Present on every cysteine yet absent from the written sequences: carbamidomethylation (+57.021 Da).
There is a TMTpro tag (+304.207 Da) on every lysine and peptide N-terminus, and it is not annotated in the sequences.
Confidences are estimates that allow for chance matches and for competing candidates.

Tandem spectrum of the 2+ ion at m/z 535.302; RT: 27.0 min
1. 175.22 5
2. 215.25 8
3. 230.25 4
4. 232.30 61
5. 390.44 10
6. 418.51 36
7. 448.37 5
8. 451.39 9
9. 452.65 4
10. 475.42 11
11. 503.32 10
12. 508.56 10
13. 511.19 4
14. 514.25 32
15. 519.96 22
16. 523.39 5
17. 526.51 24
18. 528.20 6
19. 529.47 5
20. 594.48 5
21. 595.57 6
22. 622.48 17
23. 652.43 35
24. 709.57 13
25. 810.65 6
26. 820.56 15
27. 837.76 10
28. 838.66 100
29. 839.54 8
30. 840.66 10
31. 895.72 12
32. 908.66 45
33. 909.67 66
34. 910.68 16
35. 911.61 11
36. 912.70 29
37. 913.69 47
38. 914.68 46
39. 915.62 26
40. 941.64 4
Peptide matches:
#1 IGFSEGR	99%
Elemental formula: C41[13C]7H77N11[15N]2O14
Share of listed intensity explained: 47%
Cleavages seen: 6 of 6
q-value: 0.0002
Measured neutral mass: 1068.589 Da
Explained peaks:
* 175.22 = y(1)
* 215.25 = y(2)-NH3
* 232.30 = y(2)
* 390.44 = a(1)
* 418.51 = b(1)
* 448.37 = y(4)
* 475.42 = b(2)
* 526.51 = p-H2O++
* 594.48 = a(3)
* 595.57 = y(5)
* 622.48 = b(3)
* 652.43 = y(6)
* 709.57 = b(4)
* 810.65 = a(5)
* 820.56 = b(5)-H2O
* 838.66 = b(5)
* 839.54 = b(5) isotope
* 895.72 = b(6)

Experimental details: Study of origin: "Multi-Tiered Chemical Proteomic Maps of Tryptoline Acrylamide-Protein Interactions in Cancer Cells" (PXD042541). Taxonomy: Homo sapiens. Digestion of the proteins employed trypsin. Fragmentation type: CID. Fragments were measured at unit resolution, so match them within 0.5 m/z.